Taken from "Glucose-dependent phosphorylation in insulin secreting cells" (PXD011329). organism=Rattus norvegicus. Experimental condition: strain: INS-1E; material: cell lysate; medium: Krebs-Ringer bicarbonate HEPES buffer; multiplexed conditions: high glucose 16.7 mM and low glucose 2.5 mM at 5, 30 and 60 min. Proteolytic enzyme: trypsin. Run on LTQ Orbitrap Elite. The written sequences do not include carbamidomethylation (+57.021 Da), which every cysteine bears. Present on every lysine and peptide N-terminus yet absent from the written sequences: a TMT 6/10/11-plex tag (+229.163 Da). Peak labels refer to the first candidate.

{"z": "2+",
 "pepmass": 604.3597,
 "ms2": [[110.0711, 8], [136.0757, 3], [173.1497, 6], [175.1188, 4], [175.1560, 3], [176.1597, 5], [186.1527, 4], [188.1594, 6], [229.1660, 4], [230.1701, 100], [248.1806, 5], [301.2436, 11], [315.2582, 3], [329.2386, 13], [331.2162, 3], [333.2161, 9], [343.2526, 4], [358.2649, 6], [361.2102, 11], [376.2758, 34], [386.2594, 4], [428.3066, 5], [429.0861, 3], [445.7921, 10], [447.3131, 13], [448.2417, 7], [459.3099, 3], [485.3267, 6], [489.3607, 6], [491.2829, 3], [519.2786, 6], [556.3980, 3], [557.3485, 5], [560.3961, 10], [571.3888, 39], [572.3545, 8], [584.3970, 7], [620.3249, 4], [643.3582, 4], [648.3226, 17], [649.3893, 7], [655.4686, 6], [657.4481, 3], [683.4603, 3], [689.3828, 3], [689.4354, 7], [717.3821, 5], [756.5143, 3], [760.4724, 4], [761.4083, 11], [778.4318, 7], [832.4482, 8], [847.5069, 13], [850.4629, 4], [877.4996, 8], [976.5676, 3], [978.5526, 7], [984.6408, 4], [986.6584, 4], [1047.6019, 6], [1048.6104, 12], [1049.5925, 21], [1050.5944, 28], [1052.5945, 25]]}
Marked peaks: y1 = 376.2758, y2 = 447.3131, y3 = 560.3961, y4 = 689.4354, y5 = 760.4724, y6 = 847.5069, b1 = 361.2102, b2 = 448.2417, b3 = 519.2786, b4 = 648.3226, b5 = 761.4083, b6 = 832.4482, y1-H2O = 358.2649, a1 = 333.2161, a3 = 491.2829, a4 = 620.3249, cleaved tag = 230.1701
Possible identities:
* MSAELAK, confident, 99%
Formula: C47[13C]8H96N10[15N]2O15S
Precursor error: +0.0 ppm
Neutral mass: 1206.705 Da
Order not shown by the fragments: none